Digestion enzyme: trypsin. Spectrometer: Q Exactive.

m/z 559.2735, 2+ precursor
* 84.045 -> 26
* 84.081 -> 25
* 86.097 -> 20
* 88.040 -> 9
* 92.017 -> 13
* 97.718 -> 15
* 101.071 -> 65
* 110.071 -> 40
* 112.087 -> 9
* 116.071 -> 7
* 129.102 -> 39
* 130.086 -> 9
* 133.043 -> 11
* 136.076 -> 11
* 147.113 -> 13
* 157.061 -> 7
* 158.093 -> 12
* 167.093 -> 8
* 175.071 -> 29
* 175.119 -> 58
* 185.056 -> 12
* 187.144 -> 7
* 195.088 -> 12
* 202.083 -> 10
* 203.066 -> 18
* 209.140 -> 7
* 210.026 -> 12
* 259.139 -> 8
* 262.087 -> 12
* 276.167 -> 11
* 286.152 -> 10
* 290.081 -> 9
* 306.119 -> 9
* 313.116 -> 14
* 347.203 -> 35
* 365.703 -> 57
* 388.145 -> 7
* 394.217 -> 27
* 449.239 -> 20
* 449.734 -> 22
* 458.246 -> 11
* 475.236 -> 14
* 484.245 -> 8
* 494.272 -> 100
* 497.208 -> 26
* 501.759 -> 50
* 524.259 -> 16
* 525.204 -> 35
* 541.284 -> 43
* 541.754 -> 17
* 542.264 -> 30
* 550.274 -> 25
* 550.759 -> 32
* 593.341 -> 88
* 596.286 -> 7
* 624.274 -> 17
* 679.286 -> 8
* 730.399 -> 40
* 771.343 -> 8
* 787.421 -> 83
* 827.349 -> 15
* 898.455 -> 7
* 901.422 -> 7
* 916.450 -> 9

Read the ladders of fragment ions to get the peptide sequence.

From precursor m/z 559.2735 and charge 2+, the neutral mass comes to 1116.532 Da.

Here is the y series, read from the C-terminus and starting from water plus a proton (19.018):
y1 175.119: +156.101 = R
y2 276.167: +101.048 = T
y3 347.203: +71.036 = A
y4 494.272: +147.069 = F
y5 593.341: +99.069 = V
y6 730.399: +137.058 = H
y7 787.421: +57.022 = G
Step from the final y ion to the whole peptide (MH+): 330.12 = a gap, left open

b series | from N-terminus | start H+ (1.007):
b2 203.066: +202.059 = a gap (could be A + M, or D + S, in either order)
b4 388.145: +185.079 = a gap (could be A + N, or G + Q, in either order)
b5 525.204: +137.059 = H
b6 624.274: +99.070 = V
b7 771.343: +147.069 = F
From the final b ion to the whole peptide (MH+ minus water): 328.19 = a gap, left open

From b 203.066, y 787.421 and the neutral mass: 128.06 = Q

From these steps alone: <202.059>QGHVFATR.

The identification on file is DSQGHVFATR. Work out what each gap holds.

DS accounts for the 202.059 gap (calc. 202.059).
Its calculated mass is 1116.531 Da, and the precursor gives 1116.532.

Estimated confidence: confident, 99%
Ions assigned: y4 = 494.27; y5 = 593.34; y7 = 787.42; imm. Q = 101.07; y1 = 175.12; y6^2 = 365.70; y9^2 = 501.76; imm. H = 110.07; y6 = 730.40; b5 = 525.20; y3 = 347.20; precursor-NH3^2 = 550.76; a2 = 175.07; y7^2 = 394.22; imm. Q-NH3 = 84.05; a5 = 497.21; y8-NH3^2 = 449.73; y8-H2O^2 = 449.24; b2 = 203.07; b6 = 624.27; b3-H2O = 313.12; b2-H2O = 185.06; internal-GH = 195.09; y1-NH3 = 158.09; y2 = 276.17; y8^2 = 458.25; a1 = 88.04; imm. R-NH3 = 112.09; internal-GH-CO = 167.09; y2-NH3 = 259.14; b7 = 771.34; y8-NH3 = 898.46; b4 = 388.15